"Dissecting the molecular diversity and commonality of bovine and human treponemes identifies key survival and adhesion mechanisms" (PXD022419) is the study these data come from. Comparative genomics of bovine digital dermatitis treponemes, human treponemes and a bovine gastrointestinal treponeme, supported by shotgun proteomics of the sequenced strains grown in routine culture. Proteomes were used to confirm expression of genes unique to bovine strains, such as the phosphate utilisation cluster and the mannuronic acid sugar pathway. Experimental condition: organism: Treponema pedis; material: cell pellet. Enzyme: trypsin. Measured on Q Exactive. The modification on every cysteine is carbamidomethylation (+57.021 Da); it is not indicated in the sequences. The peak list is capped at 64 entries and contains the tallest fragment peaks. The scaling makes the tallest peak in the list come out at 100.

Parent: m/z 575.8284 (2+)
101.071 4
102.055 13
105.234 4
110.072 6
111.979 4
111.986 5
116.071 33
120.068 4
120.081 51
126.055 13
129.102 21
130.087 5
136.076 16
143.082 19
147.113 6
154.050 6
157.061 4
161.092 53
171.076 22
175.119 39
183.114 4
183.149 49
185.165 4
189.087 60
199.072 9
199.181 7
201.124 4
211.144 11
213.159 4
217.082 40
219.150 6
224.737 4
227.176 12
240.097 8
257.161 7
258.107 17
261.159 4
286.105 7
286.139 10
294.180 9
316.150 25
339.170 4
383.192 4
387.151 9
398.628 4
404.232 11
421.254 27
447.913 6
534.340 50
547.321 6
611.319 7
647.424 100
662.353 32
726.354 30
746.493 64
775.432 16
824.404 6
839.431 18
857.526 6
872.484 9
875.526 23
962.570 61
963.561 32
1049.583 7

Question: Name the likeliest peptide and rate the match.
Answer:
* TSSEVLIFVR, probability 99%

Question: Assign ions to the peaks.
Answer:
| m/z | ion |
|---|---|
| 102.055 | immonium E |
| 120.081 | immonium F |
| 161.092 | a2 |
| 171.076 | b2-H2O |
| 175.119 | y1 |
| 185.165 | int(VL-CO) |
| 189.087 | b2 |
| 199.072 | int(SE-H2O) |
| 199.181 | int(LI-CO) |
| 213.159 | int(VL) |
| 217.082 | int(SE) |
| 227.176 | int(LI) |
| 257.161 | y2-NH3 |
| 258.107 | b3-H2O |
| 261.159 | int(IF) |
| 316.150 | int(SEV) |
| 387.151 | b4-H2O |
| 404.232 | y3-NH3 |
| 421.254 | y3 |
| 534.340 | y4 |
| 647.424 | y5 |
| 746.493 | y6 |
| 857.526 | y7-H2O |
| 875.526 | y7 |
| 962.570 | y8 |

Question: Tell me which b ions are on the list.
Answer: b2.

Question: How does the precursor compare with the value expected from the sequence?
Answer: The computed m/z is 575.8270; the error is therefore +2.5 ppm.

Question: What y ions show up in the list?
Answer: y1, y3, y4, y5, y6, y7 and y8.